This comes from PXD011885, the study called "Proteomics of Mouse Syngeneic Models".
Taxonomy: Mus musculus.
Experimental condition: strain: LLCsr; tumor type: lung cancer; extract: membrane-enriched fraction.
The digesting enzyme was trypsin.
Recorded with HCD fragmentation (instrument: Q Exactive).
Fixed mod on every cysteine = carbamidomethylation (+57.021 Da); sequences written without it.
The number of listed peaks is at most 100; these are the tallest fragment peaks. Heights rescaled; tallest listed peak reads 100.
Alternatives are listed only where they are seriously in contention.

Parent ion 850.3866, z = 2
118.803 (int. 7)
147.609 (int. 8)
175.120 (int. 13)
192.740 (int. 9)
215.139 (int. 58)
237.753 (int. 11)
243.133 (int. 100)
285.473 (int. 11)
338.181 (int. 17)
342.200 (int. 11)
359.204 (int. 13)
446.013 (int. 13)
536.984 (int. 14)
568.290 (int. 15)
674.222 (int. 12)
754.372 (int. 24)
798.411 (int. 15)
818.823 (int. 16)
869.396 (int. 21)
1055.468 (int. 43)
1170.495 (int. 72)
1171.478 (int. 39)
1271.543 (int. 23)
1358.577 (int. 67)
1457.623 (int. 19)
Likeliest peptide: LEVSTN[Deamidated]GEDWMVYR [secure, 99%]
Formula: C74H110N18O26S
Mass error: +1.6 ppm
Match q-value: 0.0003
From protein: Neuropilin-2 (Nrp2, O35375)
Location: 363-376
Neutral mass: 1698.759 Da
What each peak is: 243.133 b2, 1170.495 y9, 1358.577 y11, 215.139 a2, 1055.468 y8, 754.372 y5, 1271.543 y10, 869.396 y6, 1457.623 y12, 338.181 y2, 568.290 y4, 175.120 y1, 342.200 b3